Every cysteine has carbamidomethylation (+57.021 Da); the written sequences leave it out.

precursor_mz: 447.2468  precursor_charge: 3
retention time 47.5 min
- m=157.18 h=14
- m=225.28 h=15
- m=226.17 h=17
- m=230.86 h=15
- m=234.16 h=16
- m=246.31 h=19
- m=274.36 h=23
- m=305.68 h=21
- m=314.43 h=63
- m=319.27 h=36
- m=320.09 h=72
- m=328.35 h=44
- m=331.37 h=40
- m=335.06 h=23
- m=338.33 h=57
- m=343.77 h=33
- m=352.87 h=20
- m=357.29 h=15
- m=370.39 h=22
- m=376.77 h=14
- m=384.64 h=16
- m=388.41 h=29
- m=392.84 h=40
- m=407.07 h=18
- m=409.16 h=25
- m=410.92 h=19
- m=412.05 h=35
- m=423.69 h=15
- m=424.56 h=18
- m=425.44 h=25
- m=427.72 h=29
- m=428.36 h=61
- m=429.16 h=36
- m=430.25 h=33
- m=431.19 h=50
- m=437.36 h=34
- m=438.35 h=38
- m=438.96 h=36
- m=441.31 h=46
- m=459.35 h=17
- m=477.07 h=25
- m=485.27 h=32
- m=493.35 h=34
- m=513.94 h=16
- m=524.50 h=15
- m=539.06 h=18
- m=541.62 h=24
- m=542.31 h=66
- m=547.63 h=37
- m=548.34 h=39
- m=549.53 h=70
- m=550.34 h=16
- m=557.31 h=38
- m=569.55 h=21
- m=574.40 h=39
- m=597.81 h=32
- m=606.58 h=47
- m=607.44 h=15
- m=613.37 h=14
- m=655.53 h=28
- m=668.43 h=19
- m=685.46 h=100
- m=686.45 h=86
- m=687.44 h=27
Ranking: {"KQEVDSAPQLPK": "moderate"}
Ion assignments:
- y2-H2O, 226.17
- y3, 357.29
- y8^2 or b8^2, 428.36
- precursor-H2O^3, 441.31
- y4 or b4, 485.27
- y10^2, 542.31
- y11^2, 606.58

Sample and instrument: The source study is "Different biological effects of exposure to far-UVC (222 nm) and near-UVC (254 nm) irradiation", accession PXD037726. This one is from Homo sapiens. Conditions of this sample: strain: reconstructed human skin (full-thickness, in vitro); material: epidermis; treatment: unirradiated control; time: 0 hour. Proteolysis: trypsin. Recorded with CID fragmentation (instrument: LTQ Orbitrap Velos). Expect fragment mass errors of up to 0.5 m/z.